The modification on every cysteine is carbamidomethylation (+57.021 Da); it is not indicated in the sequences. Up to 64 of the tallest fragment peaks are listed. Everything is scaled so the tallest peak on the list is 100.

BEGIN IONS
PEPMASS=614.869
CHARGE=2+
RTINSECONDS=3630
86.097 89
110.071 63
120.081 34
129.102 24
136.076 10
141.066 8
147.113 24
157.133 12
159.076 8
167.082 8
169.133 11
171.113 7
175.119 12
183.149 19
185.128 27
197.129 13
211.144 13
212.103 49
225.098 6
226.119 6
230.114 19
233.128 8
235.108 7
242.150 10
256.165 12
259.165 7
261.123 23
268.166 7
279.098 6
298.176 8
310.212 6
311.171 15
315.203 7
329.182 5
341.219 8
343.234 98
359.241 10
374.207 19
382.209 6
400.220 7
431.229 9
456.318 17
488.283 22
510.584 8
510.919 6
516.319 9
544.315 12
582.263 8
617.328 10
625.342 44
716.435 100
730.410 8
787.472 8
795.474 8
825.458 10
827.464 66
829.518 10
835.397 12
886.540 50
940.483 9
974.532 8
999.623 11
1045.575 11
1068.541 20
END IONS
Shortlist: {"ASALGLPYLPVK": "almost certain, 99%"}
Chemical formula: C59H97N13O15 | Calculated monoisotopic mass: 1227.7227 Da | Matched intensity: 60% | Cleavages seen: 8 of 11 | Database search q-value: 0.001 | Neutral mass: 1227.723 Da | Peptide ends: one end was not made by the enzyme
Assignments: 147.113 is y1 | 343.234 is y3 | 456.318 is y4 | 716.435 is y6 | 829.518 is y7 | 886.540 is y8 | 999.623 is y9 | 159.076 is b2 | 230.114 is b3 | 400.220 is b5 | 129.102 is y1-H2O | 141.066 is b2-H2O | 212.103 is b3-H2O | 382.209 is b5-H2O | 157.133 is AL-CO internal | 169.133 is PV-CO internal | 171.113 is LG internal | 183.149 is LP-CO internal | 185.128 is AL internal | 197.129 is PV internal | 211.144 is LP internal | 233.128 is PY-CO internal | 242.150 is ALG internal | 261.123 is PY internal | 268.166 is GLP internal | 310.212 is LPV internal | 329.182 is SALG internal | 374.207 is LPY internal | 431.229 is GLPY internal | 86.097 is immonium L/I | 136.076 is immonium Y

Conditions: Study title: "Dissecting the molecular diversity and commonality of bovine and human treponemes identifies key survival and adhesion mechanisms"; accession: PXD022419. Proteins were digested with trypsin. MS instrument: Q Exactive.